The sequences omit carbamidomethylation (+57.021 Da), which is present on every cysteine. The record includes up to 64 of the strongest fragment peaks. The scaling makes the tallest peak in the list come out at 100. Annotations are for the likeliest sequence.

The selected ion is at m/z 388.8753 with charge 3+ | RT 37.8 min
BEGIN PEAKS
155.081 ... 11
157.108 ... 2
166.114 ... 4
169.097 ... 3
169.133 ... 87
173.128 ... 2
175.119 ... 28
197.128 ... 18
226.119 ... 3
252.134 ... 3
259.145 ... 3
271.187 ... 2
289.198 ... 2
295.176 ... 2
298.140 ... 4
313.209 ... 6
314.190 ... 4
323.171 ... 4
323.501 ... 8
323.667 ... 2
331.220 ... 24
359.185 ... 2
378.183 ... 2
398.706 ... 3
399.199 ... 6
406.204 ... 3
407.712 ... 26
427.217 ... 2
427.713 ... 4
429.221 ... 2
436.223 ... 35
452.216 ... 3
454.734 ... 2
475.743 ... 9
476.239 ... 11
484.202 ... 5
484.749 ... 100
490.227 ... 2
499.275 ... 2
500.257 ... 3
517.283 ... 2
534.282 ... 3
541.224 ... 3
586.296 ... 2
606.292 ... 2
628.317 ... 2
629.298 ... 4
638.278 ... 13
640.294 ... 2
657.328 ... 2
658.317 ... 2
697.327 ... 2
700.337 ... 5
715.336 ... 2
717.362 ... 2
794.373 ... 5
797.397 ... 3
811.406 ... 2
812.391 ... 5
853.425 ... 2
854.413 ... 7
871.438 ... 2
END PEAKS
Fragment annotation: y1 +R = 175.119, y2 +R = 331.220, y2^2+ = 166.114, y4 +AD = 517.283, y4^2+ = 259.145, y5^2+ +E = 323.667, y6 +A = 717.362, y6^2+ = 359.185, y7^2+ +P = 407.712, y8 +G = 871.438, y8^2+ = 436.223, y9^2+ +P = 484.749, y9^3+ = 323.501, y10^2+ +V = 534.282, b2 +PV = 197.128, y1-18 = 157.108, y2-18 = 313.209, y2-17 = 314.190, y3-17 = 429.221, y4-18 = 499.275, y4-17 = 500.257, y5-18 = 628.317, y5-17 = 629.298, y6-17 = 700.337, y7-18^2+ = 398.706, y7-17^2+ = 399.199, y8-18 = 853.425, y8-17 = 854.413, y8-18^2+ = 427.217, y8-17^2+ = 427.713, y9-18^2+ = 475.743, y9-17^2+ = 476.239, a2 = 169.133, int PG = 155.081, int PA = 169.097, int GPA = 226.119, int PGP = 252.134, int PAE = 298.140, int PGPA = 323.171, int PGPAE = 452.216, int PAEAD = 484.202
What it could be: {"PVPGPAEADRR": "almost certain, 99%"}
Modified residues: none
Elemental formula: C49H81N17O16
Error: -0.6 ppm
Backbone bonds with an ion: 9 of 10
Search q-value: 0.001
Measured neutral mass: 1163.604 Da
Order not fixed by the main ion series: A8-D9

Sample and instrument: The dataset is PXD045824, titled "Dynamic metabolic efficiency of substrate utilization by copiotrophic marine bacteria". The study covers Alteromonas macleodii and Ruegeria pomeroyi DSS-3. Protease for the digest: trypsin. For these measurements the instrument was Orbitrap Fusion.